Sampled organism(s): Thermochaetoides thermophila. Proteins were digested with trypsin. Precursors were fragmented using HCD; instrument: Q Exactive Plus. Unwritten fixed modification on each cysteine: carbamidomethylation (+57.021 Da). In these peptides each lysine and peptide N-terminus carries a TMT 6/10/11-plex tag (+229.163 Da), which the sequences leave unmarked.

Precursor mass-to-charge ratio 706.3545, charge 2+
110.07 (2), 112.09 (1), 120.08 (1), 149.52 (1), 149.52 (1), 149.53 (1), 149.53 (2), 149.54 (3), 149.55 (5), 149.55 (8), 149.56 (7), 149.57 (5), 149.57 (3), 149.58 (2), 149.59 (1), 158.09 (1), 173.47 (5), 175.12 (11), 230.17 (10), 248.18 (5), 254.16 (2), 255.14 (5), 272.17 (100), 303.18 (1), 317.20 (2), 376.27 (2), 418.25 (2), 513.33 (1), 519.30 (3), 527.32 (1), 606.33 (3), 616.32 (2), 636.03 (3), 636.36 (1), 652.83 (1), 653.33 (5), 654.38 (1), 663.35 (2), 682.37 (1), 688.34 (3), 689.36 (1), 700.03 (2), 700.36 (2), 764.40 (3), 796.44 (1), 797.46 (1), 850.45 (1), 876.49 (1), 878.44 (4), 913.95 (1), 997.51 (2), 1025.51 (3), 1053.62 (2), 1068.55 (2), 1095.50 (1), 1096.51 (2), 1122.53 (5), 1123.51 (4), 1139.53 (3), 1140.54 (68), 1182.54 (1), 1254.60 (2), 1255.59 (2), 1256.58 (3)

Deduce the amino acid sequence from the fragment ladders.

The neutral mass is 1410.694 Da for the 2+ precursor at m/z 706.3545.

y ladder as read from the C-terminus, with water plus a proton (19.018) as the base:
y1 175.12: +156.10 = R
y2 272.17: +97.05 = P
y? 1095.50: +823.33 = an unassigned stretch
MH+ - last y ion: 316.20 = S with the terminal +229.16

Series: b; read from: N-terminus; start: a proton (1.007):
b1 317.20: +316.19 = S with the terminal +229.16
b2 418.25: +101.05 = T
b3 519.30: +101.05 = T
b4 606.33: +87.03 = S
b5 663.35: +57.02 = G
b6 764.40: +101.05 = T
b7 878.44: +114.04 = N
b8 1025.51: +147.07 = F
b9 1140.54: +115.03 = D
Last b -> MH+ - H2O (whole peptide): 253.15 = tentatively P + R, order unknown

The sequence assigned to this spectrum is STTSGTNFDPR, and its computed mass is 1410.694 Da.

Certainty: 99%
Assignments: y2 (272.17); b9 (1140.54); y1 (175.12); cleaved tag (230.17); y2-NH3 (255.14); b9-H2O (1122.53); b7 (878.44); b9-NH3 (1123.51); b8 (1025.51); b6 (764.40); b4 (606.33); b3 (519.30); b5 (663.35); b2 (418.25); b1 (317.20); y2-H2O (254.16); a8 (997.51); y10 (1095.50); a7 (850.45); immonium R-NH3 (112.09); y1-NH3 (158.09); immonium F (120.08)